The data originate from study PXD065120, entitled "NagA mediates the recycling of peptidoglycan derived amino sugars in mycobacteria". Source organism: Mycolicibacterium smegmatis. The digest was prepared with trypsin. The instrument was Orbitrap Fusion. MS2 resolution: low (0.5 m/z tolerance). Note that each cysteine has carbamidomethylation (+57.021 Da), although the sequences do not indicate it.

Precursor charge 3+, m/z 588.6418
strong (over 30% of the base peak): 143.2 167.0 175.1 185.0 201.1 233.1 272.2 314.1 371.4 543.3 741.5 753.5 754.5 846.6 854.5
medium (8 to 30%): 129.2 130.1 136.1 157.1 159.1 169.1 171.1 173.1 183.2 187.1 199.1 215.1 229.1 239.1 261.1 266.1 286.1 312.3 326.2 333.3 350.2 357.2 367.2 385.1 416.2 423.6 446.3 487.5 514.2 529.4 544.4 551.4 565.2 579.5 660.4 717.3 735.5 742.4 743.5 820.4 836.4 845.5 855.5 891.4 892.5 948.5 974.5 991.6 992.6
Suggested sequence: EMAAEIQHTPLPLTGR
Assignment confidence: 99%
Close rivals: none
Modified residues: none; Calculated monoisotopic mass: 1762.9036 Da; Matched intensity: 41%; Bond coverage: 9 of 15; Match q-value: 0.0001; Observed mass: 1762.904 Da; Stretches of unproven order: E1-M2, A4-Q7, P10-L11, T14-G15
What each peak is: {"y5": 543.3, "y7": 753.5, "a2": 233.1, "y5++": 272.2, "y7 isotope": 754.5, "b3-H2O": 314.1, "y1": 175.1, "y8": 854.5, "y5 isotope": 544.4, "y9": 991.6, "y7-H2O": 735.5, "y3": 333.3, "y4": 446.3, "b2": 261.1, "y9 isotope": 992.6, "b5-H2O": 514.2, "y8 isotope": 855.5, "y13++": 717.3, "y1-H2O": 157.1}